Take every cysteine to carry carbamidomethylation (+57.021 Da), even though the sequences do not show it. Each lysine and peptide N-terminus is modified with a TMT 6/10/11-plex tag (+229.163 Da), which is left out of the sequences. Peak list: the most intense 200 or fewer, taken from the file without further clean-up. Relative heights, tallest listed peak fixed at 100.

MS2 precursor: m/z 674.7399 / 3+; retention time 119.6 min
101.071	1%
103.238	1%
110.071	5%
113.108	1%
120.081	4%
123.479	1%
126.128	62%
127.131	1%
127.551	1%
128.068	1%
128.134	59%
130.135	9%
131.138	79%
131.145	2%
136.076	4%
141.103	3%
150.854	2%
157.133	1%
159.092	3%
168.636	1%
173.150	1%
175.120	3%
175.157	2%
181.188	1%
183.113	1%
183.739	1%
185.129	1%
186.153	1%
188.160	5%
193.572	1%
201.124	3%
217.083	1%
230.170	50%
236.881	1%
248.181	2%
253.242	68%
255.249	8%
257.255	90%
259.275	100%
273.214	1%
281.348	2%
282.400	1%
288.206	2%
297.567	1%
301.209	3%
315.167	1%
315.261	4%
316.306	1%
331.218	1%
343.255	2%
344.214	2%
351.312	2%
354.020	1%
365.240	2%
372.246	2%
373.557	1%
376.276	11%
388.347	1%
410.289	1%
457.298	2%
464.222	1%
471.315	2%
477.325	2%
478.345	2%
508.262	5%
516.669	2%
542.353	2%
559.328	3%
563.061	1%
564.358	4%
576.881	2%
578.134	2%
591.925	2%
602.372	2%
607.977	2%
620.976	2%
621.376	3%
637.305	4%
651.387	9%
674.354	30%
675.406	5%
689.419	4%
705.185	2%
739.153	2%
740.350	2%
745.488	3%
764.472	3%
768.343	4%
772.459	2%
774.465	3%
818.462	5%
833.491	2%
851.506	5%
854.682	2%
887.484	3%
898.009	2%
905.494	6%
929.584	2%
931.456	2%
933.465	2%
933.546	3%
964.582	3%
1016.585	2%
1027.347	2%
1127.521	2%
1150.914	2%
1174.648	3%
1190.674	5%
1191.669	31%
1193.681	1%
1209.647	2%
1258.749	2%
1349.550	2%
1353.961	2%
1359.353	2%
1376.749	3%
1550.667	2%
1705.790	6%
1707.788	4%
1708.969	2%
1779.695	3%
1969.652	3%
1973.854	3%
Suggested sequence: NLKDELSLSSTK (prob. 0.90)
Formula: C80[13C]12H159N18[15N]3O28 | Error: +0.1 ppm | Share of listed intensity explained: 36% | Bond coverage: 10 of 11 | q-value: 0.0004 | Source protein: Mitochondria-eating protein (MGAL_10B062351, A0A8B6E895) | Observed mass: 2021.198 Da
Assigned peaks:
tag reporter	131.138
tag reporter	126.128
tag reporter	128.134
whole tag	230.170
y1+	376.276
y4+	651.387
tag reporter	130.135
y6+	851.506
y3+	564.358
y10-H2O++	774.465
y5+	764.472
y7+	964.582
y2+	477.325
b7+	1258.749
y6-H2O+	833.491
tag reporter	131.145
b4+	929.584
b1+	344.214
b2+	457.298
tag reporter	127.131

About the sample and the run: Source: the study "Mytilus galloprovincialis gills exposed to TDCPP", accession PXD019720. Sample species: Mytilus galloprovincialis. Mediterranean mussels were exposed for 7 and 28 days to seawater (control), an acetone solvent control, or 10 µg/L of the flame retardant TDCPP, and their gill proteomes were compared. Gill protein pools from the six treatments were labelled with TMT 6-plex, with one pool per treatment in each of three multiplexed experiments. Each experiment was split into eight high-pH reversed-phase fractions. Digested with trypsin. MS instrument: LTQ Orbitrap Elite.